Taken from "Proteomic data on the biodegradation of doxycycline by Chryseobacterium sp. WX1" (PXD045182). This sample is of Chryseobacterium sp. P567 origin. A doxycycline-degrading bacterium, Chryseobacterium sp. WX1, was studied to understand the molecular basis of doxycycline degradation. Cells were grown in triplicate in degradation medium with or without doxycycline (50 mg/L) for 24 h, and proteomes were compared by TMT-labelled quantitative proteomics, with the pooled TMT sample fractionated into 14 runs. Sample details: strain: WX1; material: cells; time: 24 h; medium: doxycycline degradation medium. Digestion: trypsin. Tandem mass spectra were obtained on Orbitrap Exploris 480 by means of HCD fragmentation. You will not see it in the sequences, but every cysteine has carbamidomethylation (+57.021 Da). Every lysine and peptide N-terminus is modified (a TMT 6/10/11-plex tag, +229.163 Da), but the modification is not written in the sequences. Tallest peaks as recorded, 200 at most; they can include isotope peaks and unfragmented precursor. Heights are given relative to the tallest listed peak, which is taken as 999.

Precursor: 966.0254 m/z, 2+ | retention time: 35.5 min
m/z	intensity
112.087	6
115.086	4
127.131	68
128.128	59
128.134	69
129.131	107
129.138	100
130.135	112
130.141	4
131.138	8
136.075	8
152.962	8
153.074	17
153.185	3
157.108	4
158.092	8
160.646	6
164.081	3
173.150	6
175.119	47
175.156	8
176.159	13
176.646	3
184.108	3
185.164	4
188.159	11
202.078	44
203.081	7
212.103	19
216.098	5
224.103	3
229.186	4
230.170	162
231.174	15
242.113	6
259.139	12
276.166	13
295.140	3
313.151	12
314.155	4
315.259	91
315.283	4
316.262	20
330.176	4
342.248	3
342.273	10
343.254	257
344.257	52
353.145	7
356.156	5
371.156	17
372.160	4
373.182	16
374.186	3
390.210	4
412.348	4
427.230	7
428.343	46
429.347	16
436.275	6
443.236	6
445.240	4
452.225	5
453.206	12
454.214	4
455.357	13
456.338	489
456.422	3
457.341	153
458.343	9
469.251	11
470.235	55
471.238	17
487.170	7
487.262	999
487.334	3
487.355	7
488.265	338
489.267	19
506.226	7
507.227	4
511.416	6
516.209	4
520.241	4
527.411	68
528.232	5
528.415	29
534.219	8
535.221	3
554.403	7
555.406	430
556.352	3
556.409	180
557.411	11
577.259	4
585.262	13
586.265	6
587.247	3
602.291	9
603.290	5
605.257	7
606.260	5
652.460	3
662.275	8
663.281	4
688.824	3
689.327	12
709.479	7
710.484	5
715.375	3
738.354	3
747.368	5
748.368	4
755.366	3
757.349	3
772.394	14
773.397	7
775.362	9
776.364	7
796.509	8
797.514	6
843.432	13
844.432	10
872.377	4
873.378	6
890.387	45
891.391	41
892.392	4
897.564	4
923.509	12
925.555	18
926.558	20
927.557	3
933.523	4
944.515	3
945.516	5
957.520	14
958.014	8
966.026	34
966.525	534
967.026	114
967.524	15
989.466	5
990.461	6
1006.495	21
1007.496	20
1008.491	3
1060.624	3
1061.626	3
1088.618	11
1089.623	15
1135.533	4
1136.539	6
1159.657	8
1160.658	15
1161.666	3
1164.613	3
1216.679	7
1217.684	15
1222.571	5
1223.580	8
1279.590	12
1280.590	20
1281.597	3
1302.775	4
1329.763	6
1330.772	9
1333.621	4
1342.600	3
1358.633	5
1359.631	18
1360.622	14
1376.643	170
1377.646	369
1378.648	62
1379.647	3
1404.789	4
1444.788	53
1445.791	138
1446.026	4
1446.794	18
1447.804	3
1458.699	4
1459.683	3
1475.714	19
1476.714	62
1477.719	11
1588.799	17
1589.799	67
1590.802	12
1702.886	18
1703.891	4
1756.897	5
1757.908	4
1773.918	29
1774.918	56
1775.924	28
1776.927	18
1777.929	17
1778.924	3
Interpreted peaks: 175.119 -> y1 | 276.166 -> y2 | 390.210 -> y3 | 487.262 -> y4 | 602.291 -> y5 | 715.375 -> y6 | 772.394 -> y7 | 843.432 -> y8 | 1006.495 -> y9 | 1135.533 -> y10 | 1222.571 -> y11 | 1279.590 -> y12 | 1376.643 -> y13 | 688.824 -> y13(2+) | 1475.714 -> y14 | 738.354 -> y14(2+) | 1588.799 -> y15 | 343.254 -> b1 | 456.338 -> b2 | 555.406 -> b3 | 652.460 -> b4 | 709.479 -> b5 | 796.509 -> b6 | 925.555 -> b7 | 1088.618 -> b8 | 1159.657 -> b9 | 1216.679 -> b10 | 1329.763 -> b11 | 1444.788 -> b12 | 157.108 -> y1-18 | 158.092 -> y1-17 | 259.139 -> y2-17 | 373.182 -> y3-17 | 469.251 -> y4-18 | 470.235 -> y4-17 | 585.262 -> y5-17 | 755.366 -> y7-17 | 989.466 -> y9-17 | 1358.633 -> y13-18 | 315.259 -> a1 | 428.343 -> a2 | 527.411 -> a3 | 897.564 -> a7 | 1060.624 -> a8 | 957.520 -> precursor-17(2+) | 966.026 -> precursor(2+) | 184.108 -> internal-PN-28 | 212.103 -> internal-PN | 216.098 -> internal-NT | 224.103 -> internal-PGS-18 | 242.113 -> internal-PGS | 295.140 -> internal-PNT-18 | 313.151 -> internal-PNT | 371.156 -> internal-PGSE | 534.219 -> internal-PGSEY | 605.257 -> internal-PGSEYA | 112.087 -> Imm-R-17 | 136.075 -> Imm-Y | 230.170 -> whole tag | 127.131 -> tag reporter | 128.128 -> tag reporter | 128.134 -> tag reporter | 129.131 -> tag reporter | 129.138 -> tag reporter | 130.135 -> tag reporter | 130.141 -> tag reporter | 131.138 -> tag reporter | 231.174 -> whole tag 13C | 314.155 -> internal-PNT 13C | 316.262 -> a1 13C | 344.257 -> b1 13C | 372.160 -> internal-PGSE 13C | 374.186 -> y3-17 13C | 429.347 -> a2 13C | 457.341 -> b2 13C | 458.343 -> b2 13C2 | 471.238 -> y4-17 13C | 488.265 -> y4 13C | 489.267 -> y4 13C2 | 528.415 -> a3 13C | 535.221 -> internal-PGSEY 13C | 556.409 -> b3 13C | 557.411 -> b3 13C2 | 586.265 -> y5-17 13C | 603.290 -> y5 13C | 606.260 -> internal-PGSEYA 13C | 710.484 -> b5 13C | 773.397 -> y7 13C | 797.514 -> b6 13C | 844.432 -> y8 13C | 926.558 -> b7 13C | 927.557 -> b7 13C2 | 958.014 -> precursor-17(2+) 13C | 990.461 -> y9-17 13C | 1007.496 -> y9 13C | 1008.491 -> y9 13C2 | 1061.626 -> a8 13C | 1223.580 -> y11 13C | 1330.772 -> b11 13C
Putative IDs: {"LLVPGSEYAGIDPNTR": "75%", "ILVPGSEYAGIDPNTR": "25%"}
The I/L forms fit the peaks equally well.